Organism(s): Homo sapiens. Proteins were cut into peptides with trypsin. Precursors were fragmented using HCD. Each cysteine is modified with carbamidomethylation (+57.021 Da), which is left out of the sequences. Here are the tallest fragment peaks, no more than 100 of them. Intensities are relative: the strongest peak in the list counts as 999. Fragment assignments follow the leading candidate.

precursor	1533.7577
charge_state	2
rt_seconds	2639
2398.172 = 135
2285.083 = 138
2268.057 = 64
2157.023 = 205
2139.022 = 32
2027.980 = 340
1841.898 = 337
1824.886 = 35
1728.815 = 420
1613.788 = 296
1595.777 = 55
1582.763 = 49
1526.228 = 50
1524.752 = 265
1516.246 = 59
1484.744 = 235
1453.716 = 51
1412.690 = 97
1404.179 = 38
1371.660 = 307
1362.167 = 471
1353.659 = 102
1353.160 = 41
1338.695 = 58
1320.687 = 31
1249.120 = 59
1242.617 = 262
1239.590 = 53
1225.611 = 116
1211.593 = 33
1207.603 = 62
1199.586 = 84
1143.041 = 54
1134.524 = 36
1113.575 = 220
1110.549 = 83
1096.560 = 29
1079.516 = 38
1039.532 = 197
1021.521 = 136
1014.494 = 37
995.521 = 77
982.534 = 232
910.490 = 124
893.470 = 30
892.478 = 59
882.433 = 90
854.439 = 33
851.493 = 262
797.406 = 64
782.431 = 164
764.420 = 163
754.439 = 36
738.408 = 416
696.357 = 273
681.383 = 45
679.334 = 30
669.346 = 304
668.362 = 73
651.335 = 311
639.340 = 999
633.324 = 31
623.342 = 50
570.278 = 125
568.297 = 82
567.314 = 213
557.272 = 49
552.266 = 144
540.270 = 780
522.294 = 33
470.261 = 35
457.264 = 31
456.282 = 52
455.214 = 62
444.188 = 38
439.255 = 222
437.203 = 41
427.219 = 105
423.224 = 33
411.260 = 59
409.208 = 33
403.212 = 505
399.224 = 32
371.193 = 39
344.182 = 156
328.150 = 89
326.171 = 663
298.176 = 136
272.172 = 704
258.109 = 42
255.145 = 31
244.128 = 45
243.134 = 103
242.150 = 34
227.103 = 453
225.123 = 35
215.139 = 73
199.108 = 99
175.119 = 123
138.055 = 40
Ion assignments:
y1 +R 175.12
y2 +P 272.17
y3 +M 403.21
y4 +H 540.27
y5 +V 639.34
y6 +V 738.41
y7 +L 851.49
y8 +M 982.53
y9 +M 1113.58
y10 +E 1242.62
y11 +E 1371.66
y12 +L 1484.74
y13 +E 1613.79
y14 +D 1728.82
y15 +L 1841.90
y16 +W 2027.98
y16^2+ 1014.49
y17 +E 2157.02
y18 +Q 2285.08
y18^2+ 1143.04
y19 +L 2398.17
y19^2+ 1199.59
y20^2+ +V 1249.12
y22^2+ +PE 1362.17
y23^2+ +T 1412.69
b2 +EL 243.13
b3 +T 344.18
b5 +PE 570.28
b6 +V 669.35
b7 +L 782.43
b8 +Q 910.49
b9 +E 1039.53
b10 +W 1225.61
b11 +L 1338.70
b12 +D 1453.72
b13 +E 1582.76
b15 +LE 1824.89
y2-NH3 255.15
y11-H2O 1353.66
y13-H2O 1595.78
y17-H2O 2139.02
y18-NH3 2268.06
y18-NH3^2+ 1134.52
y22-H2O^2+ 1353.16
y23-NH3^2+ 1404.18
b2-H2O 225.12
b3-H2O 326.17
b4-H2O 423.22
b5-H2O 552.27
b6-H2O 651.34
b7-H2O 764.42
b8-H2O 892.48
b8-NH3 893.47
b9-H2O 1021.52
b10-H2O 1207.60
b11-H2O 1320.69
a2 215.14
a7 754.44
parent-H2O^2+ 1524.75
TP internal 199.11
PE internal 227.10
LQ internal 242.15
QE internal 258.11
TPE internal 328.15
LQE internal 371.19
TPEV internal 427.22
PEVL internal 439.26
QEW internal 444.19
EVLQ internal 470.26
LQEW internal 557.27
PEVLQ internal 567.31
PEVLQE internal 696.36
Interpretation: ELTPEVLQEWLDELEEMMLVVHMPR
Reliability: almost certain
Lower-ranked matches: none in contention
Chemical formula: C136H216N32O42S3
Calculated mass: 3065.4912 Da
Bond coverage: 22 of 24
Observed mass: 3065.501 Da